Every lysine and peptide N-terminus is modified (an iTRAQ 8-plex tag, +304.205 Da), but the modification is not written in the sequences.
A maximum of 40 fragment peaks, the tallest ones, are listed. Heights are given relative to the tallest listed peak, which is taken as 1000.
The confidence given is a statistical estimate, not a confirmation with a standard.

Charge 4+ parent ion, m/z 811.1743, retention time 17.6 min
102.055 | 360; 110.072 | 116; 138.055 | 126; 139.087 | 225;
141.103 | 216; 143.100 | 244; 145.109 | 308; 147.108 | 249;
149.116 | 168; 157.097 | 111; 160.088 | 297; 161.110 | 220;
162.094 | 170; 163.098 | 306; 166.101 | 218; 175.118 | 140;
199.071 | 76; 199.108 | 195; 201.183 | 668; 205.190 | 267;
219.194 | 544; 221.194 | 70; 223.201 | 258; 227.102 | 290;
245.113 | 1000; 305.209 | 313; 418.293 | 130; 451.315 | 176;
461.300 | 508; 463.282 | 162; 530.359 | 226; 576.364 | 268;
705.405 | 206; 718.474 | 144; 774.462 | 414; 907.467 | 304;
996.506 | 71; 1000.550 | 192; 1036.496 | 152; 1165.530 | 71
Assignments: 102.06 imm E, 227.10 y2-H2O, 245.11 y2, 305.21 tag ion, 463.28 b2, 576.36 b3, 705.41 b4, 774.46 y4, 907.47 b6, 1000.55 y6, 1036.50 b7, 1165.53 b8
Potential peptides: {"TGIESDEESEPKTETPEPKPE": "fairly confident"}
Formula: C118[13C]21H225N32[15N]3O52; Intensity explained: 37%; Bond coverage: 9 of 20; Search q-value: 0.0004; From protein: Myosin-9 (A0A3Q1ETH2); Residues: 1933-1953; Precursor neutral mass: 3240.668 Da; Residues whose order the peaks leave open: T1-G2, S5-D6, S9-T15, P16-E17, P18-K19, P20-E21

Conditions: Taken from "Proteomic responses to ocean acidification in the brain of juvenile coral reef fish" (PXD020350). The biological source of the sample is Acanthochromis polyacanthus. Proteolytic enzyme: trypsin. Instrument = Q Exactive HF.